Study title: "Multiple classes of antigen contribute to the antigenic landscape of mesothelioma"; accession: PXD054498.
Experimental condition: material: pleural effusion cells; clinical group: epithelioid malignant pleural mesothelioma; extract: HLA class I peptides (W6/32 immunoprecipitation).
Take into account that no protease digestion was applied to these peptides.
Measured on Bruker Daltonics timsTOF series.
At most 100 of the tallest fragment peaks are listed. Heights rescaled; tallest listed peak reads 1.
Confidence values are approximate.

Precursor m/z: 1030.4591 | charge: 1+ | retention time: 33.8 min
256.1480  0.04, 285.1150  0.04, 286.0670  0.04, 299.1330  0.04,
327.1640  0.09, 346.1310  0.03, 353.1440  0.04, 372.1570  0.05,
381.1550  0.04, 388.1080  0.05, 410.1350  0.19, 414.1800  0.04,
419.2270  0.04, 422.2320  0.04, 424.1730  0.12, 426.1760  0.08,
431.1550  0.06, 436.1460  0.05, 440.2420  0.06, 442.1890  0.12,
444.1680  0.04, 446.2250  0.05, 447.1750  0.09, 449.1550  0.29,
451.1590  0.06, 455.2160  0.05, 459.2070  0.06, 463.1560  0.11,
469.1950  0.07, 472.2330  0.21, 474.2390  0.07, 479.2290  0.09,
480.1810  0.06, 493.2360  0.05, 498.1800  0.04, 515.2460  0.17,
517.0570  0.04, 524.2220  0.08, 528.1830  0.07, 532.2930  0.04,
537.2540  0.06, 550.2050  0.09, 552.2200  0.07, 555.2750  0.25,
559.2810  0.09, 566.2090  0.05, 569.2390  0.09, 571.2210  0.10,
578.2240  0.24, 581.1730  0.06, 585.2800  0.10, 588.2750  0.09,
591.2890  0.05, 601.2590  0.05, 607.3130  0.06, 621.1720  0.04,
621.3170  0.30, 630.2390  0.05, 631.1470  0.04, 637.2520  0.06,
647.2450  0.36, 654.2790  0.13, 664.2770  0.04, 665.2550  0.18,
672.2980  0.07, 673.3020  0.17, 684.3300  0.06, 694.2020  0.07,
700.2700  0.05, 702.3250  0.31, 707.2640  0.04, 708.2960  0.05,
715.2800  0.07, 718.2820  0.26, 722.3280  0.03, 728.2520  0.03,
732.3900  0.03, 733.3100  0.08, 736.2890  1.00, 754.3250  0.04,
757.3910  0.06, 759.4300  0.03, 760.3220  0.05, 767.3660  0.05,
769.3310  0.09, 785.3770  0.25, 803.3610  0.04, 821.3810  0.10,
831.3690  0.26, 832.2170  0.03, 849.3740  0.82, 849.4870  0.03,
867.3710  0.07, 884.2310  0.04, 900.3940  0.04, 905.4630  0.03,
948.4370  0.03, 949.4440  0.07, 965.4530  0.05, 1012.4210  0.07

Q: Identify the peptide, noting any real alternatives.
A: FM(+15.99)DPASALY
Estimated probability: 0.90

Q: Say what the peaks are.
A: [(736.2890, "b7"), (849.3740, "b8"), (647.2450, "b6-H2O"), (621.3170, "y6"), (718.2820, "b7-H2O"), (831.3690, "b8-H2O"), (785.3770, "b8-CH4SO"), (578.2240, "b5"), (410.1350, "b3"), (665.2550, "b6"), (821.3810, "a8"), (327.1640, "int(PASA)"), (672.2980, "b7-CH4SO"), (431.1550, "int(M(+15.99)DPA)"), (440.2420, "int(PASAL)"), (637.2520, "a6"), (601.2590, "b6-CH4SO"), (708.2960, "a7"), (346.1310, "b3-CH4SO")]

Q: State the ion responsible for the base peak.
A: At m/z 736.2890: b7, corresponding to the first 7 residues (FMDPASA), charge 1+.

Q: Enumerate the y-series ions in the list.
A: y6.

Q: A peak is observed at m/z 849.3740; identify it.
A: m/z 849.3740 is assigned as b8, that is, the first 8 residues (FMDPASAL), charge 1+.